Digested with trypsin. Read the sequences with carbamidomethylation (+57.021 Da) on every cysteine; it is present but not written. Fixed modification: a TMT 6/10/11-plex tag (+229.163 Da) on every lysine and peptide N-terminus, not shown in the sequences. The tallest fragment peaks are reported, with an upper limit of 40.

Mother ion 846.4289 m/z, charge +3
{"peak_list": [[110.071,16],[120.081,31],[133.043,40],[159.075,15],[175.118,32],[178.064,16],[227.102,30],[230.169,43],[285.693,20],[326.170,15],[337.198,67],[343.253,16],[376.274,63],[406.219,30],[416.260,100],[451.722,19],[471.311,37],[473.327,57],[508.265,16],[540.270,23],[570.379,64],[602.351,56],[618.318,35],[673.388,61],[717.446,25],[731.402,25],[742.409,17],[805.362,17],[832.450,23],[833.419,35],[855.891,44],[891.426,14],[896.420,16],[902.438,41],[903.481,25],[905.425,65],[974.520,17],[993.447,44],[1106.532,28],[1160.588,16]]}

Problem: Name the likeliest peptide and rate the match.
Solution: IQMACCLVATGEAATISDGLAR
Match confidence: 99%
Alternative assignments: n/a

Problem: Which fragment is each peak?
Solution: y1 = 175.118, y4 = 416.260, y6 = 618.318, y7 = 731.402, y8 = 832.450, y9 = 903.481, y10 = 974.520, y12 = 1160.588, b1 = 343.253, b2 = 471.311, b3 = 602.351, b4 = 673.388, b5 = 833.419, b6 = 993.447, b7 = 1106.532, int. TG = 159.075, imm(C(cam)) = 133.043, cleaved tag = 230.169

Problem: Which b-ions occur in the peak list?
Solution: b1, b2, b3, b4, b5, b6 and b7.

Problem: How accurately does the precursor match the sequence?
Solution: Since the calculated m/z is 846.4290, the error works out to -0.1 ppm.

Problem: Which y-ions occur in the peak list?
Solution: y1, y4, y6, y7, y8, y9, y10 and y12.

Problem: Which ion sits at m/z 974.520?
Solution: mz=974.520; ion=y10; description=the last 10 residues (AATISDGLAR), charge 1+